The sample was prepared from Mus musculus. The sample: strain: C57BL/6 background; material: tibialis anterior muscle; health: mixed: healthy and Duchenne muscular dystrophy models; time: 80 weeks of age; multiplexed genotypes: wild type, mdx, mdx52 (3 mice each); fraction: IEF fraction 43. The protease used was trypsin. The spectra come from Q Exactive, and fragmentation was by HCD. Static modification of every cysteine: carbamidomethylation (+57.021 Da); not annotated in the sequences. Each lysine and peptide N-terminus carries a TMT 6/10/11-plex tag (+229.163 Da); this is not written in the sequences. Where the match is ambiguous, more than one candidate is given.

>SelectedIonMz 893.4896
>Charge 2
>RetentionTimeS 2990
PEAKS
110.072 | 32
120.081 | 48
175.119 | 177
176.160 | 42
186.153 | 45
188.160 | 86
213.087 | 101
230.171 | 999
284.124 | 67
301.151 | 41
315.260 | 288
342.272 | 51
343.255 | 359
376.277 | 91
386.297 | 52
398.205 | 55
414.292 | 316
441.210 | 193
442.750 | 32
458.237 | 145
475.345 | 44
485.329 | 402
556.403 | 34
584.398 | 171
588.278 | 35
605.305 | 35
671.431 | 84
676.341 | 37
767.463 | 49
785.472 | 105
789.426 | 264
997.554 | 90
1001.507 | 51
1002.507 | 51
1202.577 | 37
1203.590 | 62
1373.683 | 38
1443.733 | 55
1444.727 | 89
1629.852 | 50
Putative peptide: IAAVSNPDIAFPGER
Match probability: 0.99
PTMs: only the fixed ones
Monoisotopic mass: 1784.9624 Da
Error: +1.3 ppm
Matched intensity: 89%
Bond coverage: 11 of 14
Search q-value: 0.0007
Species: Mus musculus
Neutral mass: 1784.965 Da
Marked peaks:
imm. F: 120.081
y1: 175.119
int PD: 213.087
intact tag: 230.171
int PGE: 284.124
int VSN: 301.151
a1: 315.260
b1: 343.255
a2: 386.297
int VSNP: 398.205
b2: 414.292
y4-NH3: 441.210
y4: 458.237
b3: 485.329
a4: 556.403
b4: 584.398
y5-NH3: 588.278
y5: 605.305
b5: 671.431
y6: 676.341
b6-H2O: 767.463
b6: 785.472
y7: 789.426
b8: 997.554
y9: 1001.507
y9 iso1: 1002.507
y11: 1202.577
y14: 1443.733
y14 iso1: 1444.727